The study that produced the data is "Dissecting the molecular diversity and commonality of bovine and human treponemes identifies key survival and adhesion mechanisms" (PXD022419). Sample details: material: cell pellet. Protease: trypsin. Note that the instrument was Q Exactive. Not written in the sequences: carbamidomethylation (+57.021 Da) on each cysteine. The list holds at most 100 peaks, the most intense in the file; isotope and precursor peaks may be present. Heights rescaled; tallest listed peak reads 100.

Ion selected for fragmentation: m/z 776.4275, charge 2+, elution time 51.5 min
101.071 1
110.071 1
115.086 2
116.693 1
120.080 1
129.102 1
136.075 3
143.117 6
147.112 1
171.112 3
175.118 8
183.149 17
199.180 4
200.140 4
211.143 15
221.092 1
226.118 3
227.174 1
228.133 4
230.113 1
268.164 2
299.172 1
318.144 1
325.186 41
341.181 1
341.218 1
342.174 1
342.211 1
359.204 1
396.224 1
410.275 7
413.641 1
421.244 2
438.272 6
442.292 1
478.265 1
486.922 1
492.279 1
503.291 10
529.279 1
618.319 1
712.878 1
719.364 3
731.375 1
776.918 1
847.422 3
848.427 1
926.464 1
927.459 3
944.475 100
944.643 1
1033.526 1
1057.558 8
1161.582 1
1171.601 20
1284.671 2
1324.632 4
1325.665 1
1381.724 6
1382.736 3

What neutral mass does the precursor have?
The value is 1550.840 Da, the product of (m/z − 1.00728) and 2.

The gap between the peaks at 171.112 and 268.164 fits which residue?
Gap: 97.052 | Match: proline (P) | Residue mass: 97.053

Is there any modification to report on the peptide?
No.

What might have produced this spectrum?
AVPLNLPQTDNTIR
ID confidence: 99%
Could also be: none found

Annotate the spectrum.
101.071 Q immonium, 143.117 a2, 171.112 b2, 175.118 y1, 183.149 int(PL-CO), 200.140 int(LN-CO), 211.143 int(PL), 226.118 int(PQ), 228.133 int(LN), 230.113 int(QT), 268.164 b3, 325.186 int(PLN), 341.218 int(LNL), 438.272 int(PLNL), 478.265 b5-NH3, 503.291 y4, 529.279 y9 2+, 618.319 y5, 719.364 y6, 847.422 y7, 848.427 y7 13C, 926.464 y8-H2O, 944.475 y8, 1057.558 y9, 1171.601 y10, 1381.724 y12, 1382.736 y12 13C

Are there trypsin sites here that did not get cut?
Zero missed sites.

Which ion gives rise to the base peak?
m/z 944.475 represents y8, namely the last 8 residues (PQTDNTIR), charge 1+.

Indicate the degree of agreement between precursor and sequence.
Calculated m/z: 776.4281; error: -0.8 ppm.

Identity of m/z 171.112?
The peak at m/z 171.112 is the ion b2, which here means the first 2 residues (AV), charge 1+.